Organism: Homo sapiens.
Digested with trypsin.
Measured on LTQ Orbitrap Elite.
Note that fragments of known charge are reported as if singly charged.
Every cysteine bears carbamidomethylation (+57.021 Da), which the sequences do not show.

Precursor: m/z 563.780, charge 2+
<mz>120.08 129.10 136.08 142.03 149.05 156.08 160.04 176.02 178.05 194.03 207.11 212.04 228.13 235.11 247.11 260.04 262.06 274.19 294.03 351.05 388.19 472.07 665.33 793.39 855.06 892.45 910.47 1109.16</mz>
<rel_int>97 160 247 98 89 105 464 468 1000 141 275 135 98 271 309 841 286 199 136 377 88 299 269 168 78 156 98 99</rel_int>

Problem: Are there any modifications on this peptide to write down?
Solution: No, there is none to report.

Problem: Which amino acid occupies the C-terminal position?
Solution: R = arginine.

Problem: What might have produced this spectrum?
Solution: AYVQFEDVR (confidence 99%)

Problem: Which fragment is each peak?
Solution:
274.19	y2
665.33	y5
793.39	y6
892.45	y7
235.11	b2
388.19	y6-H2O++
207.11	a2
120.08	Imm-F
136.08	Imm-Y